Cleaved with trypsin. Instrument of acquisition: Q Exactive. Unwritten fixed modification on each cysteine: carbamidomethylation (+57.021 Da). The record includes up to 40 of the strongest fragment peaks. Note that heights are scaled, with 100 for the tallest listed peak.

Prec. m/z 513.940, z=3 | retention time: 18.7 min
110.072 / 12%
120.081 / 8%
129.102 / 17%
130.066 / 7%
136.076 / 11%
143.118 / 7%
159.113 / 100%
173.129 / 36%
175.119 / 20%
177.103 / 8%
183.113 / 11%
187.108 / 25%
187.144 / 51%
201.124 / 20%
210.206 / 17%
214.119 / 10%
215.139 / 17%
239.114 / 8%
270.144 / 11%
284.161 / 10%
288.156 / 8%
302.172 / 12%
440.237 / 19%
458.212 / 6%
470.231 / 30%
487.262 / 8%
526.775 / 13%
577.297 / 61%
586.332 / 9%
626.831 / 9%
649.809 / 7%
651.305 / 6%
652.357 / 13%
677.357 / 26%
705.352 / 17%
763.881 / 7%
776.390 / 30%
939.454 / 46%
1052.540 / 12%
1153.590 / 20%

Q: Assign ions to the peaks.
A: H immonium 110.072, Y immonium 136.076, a2+ 159.113, internal VT-CO 173.129, y1+ 175.119, internal VT-H2O 183.113, b2+ 187.108, internal TI-CO 187.144, internal VT 201.124, internal TI 215.139, b3-H2O+ 270.144, internal TVT-H2O 284.161, b3+ 288.156, internal TVT 302.172, y3+ 440.237, y7++ 470.231, y8++ 526.775, y4+ 577.297, y10++ 626.831, y11++ 677.357, y5+ 705.352, y6+ 776.390, y7+ 939.454, y8+ 1052.540, y9+ 1153.590

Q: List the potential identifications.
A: SVTVTIYAQHHQR, 0.99

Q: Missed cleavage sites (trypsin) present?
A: No.